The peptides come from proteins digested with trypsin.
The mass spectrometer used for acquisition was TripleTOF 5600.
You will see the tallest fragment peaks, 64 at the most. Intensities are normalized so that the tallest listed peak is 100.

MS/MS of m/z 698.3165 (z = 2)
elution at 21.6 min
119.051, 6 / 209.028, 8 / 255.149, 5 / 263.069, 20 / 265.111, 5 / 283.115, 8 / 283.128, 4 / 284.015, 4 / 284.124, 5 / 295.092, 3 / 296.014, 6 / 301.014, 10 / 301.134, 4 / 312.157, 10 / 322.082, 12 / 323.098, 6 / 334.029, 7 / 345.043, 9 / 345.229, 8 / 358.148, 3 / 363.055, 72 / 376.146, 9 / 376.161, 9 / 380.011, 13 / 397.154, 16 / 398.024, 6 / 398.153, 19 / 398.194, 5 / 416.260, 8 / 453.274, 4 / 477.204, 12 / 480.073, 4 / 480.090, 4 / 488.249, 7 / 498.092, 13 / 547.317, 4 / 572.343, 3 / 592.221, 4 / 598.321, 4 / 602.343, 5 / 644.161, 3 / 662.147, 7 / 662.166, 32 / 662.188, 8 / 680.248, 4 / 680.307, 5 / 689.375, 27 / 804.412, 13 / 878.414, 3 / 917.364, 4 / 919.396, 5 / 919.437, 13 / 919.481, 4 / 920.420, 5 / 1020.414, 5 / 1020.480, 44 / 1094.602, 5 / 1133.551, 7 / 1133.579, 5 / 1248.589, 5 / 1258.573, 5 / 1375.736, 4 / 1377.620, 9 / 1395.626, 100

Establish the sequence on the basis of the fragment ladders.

The neutral mass is 1394.618 Da for the 2+ precursor at m/z 698.3165.

y ladder, starting at 19.018 for water plus a proton, read from the C-terminus:
y? 345.229: +326.211 = a gap of unknown composition
y? 416.260: +71.031 = A
y? 602.343: +186.083 = W
y? 689.375: +87.032 = S
y? 804.412: +115.037 = D
y? 919.437: +115.025 = D
y? 1020.480: +101.043 = T
y? 1133.551: +113.071 = L/I
y? 1248.589: +115.038 = D
What is left from the last y ion to MH+: 147.04 = M(+15.99)

b ladder (N-terminus first), start = proton (1.007):
b2 263.069: +262.062 = perhaps D + M(+15.99), or M + M (order unknown)
b4 477.204: +214.135 = perhaps L/I + T (order unknown)
b5 592.221: +115.017 = D

From these steps alone: M(ox)DLTDDSWA[326.211 Da]. Mass does not tell L from I, so L stands for either.

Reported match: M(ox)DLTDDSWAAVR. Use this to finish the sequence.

AVR accounts for the 326.211 gap (calc. 326.207).
Its calculated mass is 1394.614 Da, and the precursor gives 1394.618.

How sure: almost certain, 99%
Fragment assignments: 345.229 = y3 | 416.260 = y4 | 602.343 = y5 | 689.375 = y6 | 804.412 = y7 | 919.437 = y8 | 1020.480 = y9 | 1133.551 = y10 | 1248.589 = y11 | 263.069 = b2 | 477.204 = b4 | 592.221 = b5 | 312.157 = b3-CH4SO | 358.148 = b3-H2O | 1395.626 = prec